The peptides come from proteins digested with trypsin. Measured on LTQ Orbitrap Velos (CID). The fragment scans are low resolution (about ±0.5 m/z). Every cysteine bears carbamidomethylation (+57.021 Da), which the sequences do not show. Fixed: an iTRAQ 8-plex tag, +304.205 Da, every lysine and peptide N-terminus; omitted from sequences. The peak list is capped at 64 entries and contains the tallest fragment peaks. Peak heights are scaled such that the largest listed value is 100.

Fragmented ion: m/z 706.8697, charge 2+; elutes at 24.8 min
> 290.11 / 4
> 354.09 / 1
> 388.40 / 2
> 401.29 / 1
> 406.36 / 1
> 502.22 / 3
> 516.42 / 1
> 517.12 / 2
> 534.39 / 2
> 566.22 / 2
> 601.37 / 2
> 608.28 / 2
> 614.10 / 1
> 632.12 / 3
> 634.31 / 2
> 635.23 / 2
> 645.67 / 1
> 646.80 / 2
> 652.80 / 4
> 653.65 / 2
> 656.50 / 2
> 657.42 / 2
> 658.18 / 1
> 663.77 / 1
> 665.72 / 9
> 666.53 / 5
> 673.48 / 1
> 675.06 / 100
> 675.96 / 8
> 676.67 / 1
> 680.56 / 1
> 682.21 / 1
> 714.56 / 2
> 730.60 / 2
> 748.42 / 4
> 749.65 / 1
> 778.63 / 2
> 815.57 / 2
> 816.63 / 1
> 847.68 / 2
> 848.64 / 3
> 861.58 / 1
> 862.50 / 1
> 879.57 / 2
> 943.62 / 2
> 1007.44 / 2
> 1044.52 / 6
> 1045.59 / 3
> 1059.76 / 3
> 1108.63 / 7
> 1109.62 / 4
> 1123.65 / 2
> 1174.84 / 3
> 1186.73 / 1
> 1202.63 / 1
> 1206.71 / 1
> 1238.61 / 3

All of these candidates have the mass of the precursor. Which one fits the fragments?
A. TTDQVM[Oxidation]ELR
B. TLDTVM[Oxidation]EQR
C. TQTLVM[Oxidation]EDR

Choice C, TQTLVM[Oxidation]EDR. Matched b and y ions: 4 for A, 5 for B and 13 for C.

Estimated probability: 99%
Peaks accounted for:
ion	m/z
y2+	290.11
y5+	665.72
y5+ 13C	666.53
b4+	748.42
b5+	847.68
y8+	1007.44
b7+	1123.65
b8+	1238.61